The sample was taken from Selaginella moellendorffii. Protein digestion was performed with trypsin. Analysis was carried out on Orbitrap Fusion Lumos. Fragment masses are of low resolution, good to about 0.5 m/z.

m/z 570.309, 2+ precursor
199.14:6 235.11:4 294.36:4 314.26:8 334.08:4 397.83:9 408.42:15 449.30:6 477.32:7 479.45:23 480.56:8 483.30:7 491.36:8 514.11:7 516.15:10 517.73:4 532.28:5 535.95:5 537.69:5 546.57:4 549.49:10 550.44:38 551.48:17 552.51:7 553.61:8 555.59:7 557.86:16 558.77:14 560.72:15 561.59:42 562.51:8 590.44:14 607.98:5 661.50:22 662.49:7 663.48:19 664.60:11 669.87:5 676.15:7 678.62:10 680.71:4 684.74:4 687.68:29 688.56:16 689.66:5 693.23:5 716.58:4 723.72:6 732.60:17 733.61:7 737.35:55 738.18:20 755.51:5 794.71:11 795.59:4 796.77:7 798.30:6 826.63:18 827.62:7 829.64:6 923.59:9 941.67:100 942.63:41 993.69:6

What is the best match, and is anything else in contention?
1) VVDYLAANFK - 0.99

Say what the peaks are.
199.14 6 ?
235.11 4 ?
294.36 4 y(2)
314.26 8 b(3)
334.08 4 ?
397.83 9 ?
408.42 15 y(3)
449.30 6 ?
477.32 7 b(4)
479.45 23 y(4)
480.56 8 y(4) isotope
483.30 7 ?
491.36 8 ?
514.11 7 ?
516.15 10 ?
517.73 4 ?
532.28 5 ?
535.95 5 ?
537.69 5 ?
546.57 4 ?
549.49 10 ?
550.44 38 y(5)
551.48 17 y(5) isotope
552.51 7 ?
553.61 8 ?
555.59 7 ?
557.86 16 ?
558.77 14 ?
560.72 15 ?
561.59 42 precursor-H2O++
562.51 8 ?
590.44 14 b(5)
607.98 5 ?
661.50 22 b(6)
662.49 7 b(6) isotope
663.48 19 y(6)
664.60 11 y(6) isotope
669.87 5 ?
676.15 7 ?
678.62 10 ?
680.71 4 ?
684.74 4 ?
687.68 29 ?
688.56 16 ?
689.66 5 ?
693.23 5 ?
716.58 4 ?
723.72 6 ?
732.60 17 b(7)
733.61 7 b(7) isotope
737.35 55 ?
738.18 20 ?
755.51 5 ?
794.71 11 ?
795.59 4 ?
796.77 7 ?
798.30 6 ?
826.63 18 y(7)
827.62 7 y(7) isotope
829.64 6 b(8)-NH3
923.59 9 y(8)-H2O
941.67 100 y(8)
942.63 41 y(8) isotope
993.69 6 b(9)

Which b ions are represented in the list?
b3, b4, b5, b6, b7 and b9.

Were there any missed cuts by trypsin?
No missed cleavages.